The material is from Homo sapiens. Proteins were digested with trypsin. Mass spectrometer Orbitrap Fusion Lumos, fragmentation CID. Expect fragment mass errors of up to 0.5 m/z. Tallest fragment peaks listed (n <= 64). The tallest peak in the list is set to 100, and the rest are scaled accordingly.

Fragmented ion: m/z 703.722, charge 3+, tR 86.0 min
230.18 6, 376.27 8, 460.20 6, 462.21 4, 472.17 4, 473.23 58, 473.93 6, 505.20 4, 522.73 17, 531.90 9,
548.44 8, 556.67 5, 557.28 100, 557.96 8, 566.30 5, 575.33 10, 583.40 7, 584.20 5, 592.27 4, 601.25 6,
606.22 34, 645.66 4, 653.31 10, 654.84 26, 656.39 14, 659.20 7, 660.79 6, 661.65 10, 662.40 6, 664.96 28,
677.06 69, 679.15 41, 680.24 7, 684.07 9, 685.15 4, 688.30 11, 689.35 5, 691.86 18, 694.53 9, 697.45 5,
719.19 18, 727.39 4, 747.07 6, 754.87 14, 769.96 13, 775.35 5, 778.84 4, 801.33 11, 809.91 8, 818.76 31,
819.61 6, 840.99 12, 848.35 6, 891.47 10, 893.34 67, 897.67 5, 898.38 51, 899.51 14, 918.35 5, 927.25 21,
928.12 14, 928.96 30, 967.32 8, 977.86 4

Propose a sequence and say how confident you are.
* (+229.16)-TMLLLSRS(+79.97)PEAQPK(+229.16) (98%)

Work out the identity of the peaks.
376.27 is y1+ | 473.23 is y2+ | 601.25 is y3+ | 801.33 is y5+ | 898.38 is y6+ | 462.21 is b2+ | 575.33 is b3+ | 688.30 is b4+ | 522.73 is b7++ | 606.22 is b8++ | 754.87 is b11++ | 818.76 is b12++ | 775.35 is y12-H3PO4++ | 840.99 is y13-H3PO4++ | 557.28 is b8-H3PO4++ | 769.96 is b12-H3PO4++ | 809.91 is b12-H2O++ | 654.84 is y9++ or b9++ | 689.35 is b4+ isotope | 899.51 is y6+ isotope